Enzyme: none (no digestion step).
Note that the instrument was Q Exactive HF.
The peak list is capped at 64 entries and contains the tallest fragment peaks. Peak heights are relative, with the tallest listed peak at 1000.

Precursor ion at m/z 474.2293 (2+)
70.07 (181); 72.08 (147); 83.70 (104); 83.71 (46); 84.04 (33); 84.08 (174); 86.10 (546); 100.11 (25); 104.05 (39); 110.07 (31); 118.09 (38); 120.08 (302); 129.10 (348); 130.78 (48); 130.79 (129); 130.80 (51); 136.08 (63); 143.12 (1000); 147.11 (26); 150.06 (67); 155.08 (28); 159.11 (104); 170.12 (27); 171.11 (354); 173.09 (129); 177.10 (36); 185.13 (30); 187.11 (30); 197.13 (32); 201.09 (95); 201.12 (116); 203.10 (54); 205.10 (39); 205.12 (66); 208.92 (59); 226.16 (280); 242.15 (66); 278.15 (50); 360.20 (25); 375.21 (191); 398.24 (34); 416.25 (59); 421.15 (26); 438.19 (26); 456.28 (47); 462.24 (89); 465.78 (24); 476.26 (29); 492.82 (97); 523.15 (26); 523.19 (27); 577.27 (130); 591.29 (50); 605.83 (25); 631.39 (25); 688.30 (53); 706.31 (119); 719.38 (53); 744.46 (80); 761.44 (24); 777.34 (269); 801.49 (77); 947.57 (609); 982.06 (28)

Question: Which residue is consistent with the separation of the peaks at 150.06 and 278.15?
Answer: The peaks are 128.09 apart, matching lysine (K) with residue mass 128.09.

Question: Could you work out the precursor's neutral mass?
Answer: Take the m/z, subtract 1.00728, multiply what remains by 2, and you get 946.444 Da.

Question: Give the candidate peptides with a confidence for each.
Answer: GLAEDSPKM
P(correct): 99%

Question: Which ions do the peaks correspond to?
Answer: 150.06: y1, 278.15: y2, 375.21: y3, 462.24: y4, 577.27: y5, 706.31: y6, 777.34: y7, 171.11: b2, 242.15: b3, 688.30: y6-H2O, 143.12: a2, 173.09: internal-AE-CO, 185.13: internal-LA, 201.09: internal-AE, 226.16: internal-PK, 70.07: P immonium, 84.04: E-H2O immonium, 84.08: K-NH3 immonium, 86.10: L/I immonium, 104.05: M immonium

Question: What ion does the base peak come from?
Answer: Assignment for m/z 143.12: a2, i.e. the first 2 residues (GL), charge 1+, minus CO.

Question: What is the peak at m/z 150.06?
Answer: Ion y1 is the peak at m/z 150.06: the last residue (M), charge 1+.

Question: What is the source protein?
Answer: E3 ubiquitin-protein ligase RNF213 (RNF213, Q63HN8), residues 2847 to 2855.

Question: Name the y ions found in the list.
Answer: y1, y2, y3, y4, y5, y6 and y7.